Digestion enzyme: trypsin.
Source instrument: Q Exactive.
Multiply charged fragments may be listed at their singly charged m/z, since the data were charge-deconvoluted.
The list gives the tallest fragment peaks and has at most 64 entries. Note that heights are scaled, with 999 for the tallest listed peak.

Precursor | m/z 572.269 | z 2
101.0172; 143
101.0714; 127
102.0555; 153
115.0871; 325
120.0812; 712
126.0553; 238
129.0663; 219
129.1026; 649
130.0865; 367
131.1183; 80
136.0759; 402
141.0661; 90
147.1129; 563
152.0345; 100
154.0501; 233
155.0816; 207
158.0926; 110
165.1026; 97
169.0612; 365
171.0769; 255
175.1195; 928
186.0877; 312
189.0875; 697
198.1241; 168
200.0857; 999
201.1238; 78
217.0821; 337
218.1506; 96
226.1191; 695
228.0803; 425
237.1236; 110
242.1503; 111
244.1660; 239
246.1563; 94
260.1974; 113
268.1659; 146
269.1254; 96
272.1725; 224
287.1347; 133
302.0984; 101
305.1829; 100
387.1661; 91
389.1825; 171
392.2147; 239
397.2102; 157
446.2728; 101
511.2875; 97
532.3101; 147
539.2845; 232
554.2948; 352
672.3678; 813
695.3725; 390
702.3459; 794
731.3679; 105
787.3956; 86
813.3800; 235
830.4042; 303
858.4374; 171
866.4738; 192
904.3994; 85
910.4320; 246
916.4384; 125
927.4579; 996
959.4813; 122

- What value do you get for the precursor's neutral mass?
  Subtract 1.00728 from the m/z and multiply the result by 2: 1142.523 Da.

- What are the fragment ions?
  147.1129 [y1], 218.1506 [y2], 305.1829 [y3], 392.2147 [y4], 539.2845 [y5], 702.3459 [y6], 830.4042 [y7], 927.4579 [y8], 217.0821 [b2], 129.1026 [y1-H2O], 130.0865 [y1-NH3], 201.1238 [y2-NH3], 813.3800 [y7-NH3], 910.4320 [y8-NH3], 189.0875 [a2], 389.1825 [PQY internal], 101.0714 [Imm-Q], 102.0555 [Imm-E], 120.0812 [Imm-F], 136.0759 [Imm-Y]

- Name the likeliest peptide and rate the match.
  #1 SEPQYFSSAK | almost certain, 99%

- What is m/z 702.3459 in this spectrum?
  The peak at m/z 702.3459 belongs to y6, i.e. the last 6 residues (YFSSAK), charge 1+.

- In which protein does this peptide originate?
  Histone-lysine N-methyltransferase 2A (KMT2A, Q03164), residues 627 to 636.